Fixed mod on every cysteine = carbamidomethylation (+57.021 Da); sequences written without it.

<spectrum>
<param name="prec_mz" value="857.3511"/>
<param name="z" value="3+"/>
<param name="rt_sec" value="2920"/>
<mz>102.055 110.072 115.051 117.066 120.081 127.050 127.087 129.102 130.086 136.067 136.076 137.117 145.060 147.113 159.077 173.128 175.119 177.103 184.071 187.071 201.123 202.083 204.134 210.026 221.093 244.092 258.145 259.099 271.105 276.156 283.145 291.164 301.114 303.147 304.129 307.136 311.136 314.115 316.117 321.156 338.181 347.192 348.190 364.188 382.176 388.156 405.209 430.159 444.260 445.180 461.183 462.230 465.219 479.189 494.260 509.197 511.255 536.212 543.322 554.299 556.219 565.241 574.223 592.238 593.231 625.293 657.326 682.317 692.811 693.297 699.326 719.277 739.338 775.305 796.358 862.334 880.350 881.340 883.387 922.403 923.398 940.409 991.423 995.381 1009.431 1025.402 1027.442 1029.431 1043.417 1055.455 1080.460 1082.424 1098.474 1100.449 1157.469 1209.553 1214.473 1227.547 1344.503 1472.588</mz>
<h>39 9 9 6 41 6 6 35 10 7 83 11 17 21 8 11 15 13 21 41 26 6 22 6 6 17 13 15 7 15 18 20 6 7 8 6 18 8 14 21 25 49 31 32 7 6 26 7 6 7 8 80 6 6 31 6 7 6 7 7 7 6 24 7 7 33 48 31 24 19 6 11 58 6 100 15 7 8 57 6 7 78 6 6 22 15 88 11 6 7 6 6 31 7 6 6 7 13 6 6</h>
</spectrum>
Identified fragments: y1 = 147.113; y2 = 204.134; y3 = 291.164; y4 = 348.190; y5 = 405.209; y6 = 462.230; y7 = 625.293; y8 = 682.317; y9 = 739.338; y10 = 796.358; y11 = 883.387; y12 = 940.409; y13 = 1027.442; y14 = 1098.474; y15 = 1227.547; b2 = 145.060; b3 = 202.083; b7 = 592.238; b11 = 880.350; b12 = 1043.417; b13 = 1100.449; b14 = 1157.469; b15 = 1214.473; y1-H2O = 129.102; y1-NH3 = 130.086; y12-H2O = 922.403; y12-NH3 = 923.398; y13-H2O = 1009.431; y14-H2O = 1080.460; b2-H2O = 127.050; b3-H2O = 184.071; b5-H2O = 388.156; b6-H2O = 445.180; b7-H2O = 574.223; b10-H2O = 775.305; b11-H2O = 862.334; b12-H2O = 1025.402; b13-H2O = 1082.424; a2 = 117.066; internal GG = 115.051; internal AS = 159.077; internal GE = 187.071; internal YG = 221.093; internal GGE = 244.092; internal GGGE = 301.114; Imm-E = 102.055; Imm-F = 120.081; Imm-Y = 136.076
Candidate peptides:
1. GSGFGGESGGSYGGGEEASGSGGGYGGGSGK [high, 99%]
PTMs: none
Chemical formula: C103H148N32O46
Calculated monoisotopic mass: 2569.0225 Da
Matched intensity: 65%
Bond coverage: 23 of 30
From protein: Keratin, type I cytoskeletal 9 (KRT9, P35527)
Taxon: Homo sapiens
Precursor neutral mass: 2569.031 Da

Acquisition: This sample is of Homo sapiens origin. Sample details: material: breast tumour tissue (FFPE) spiked with super-SILAC mix. Fragmentation type: HCD.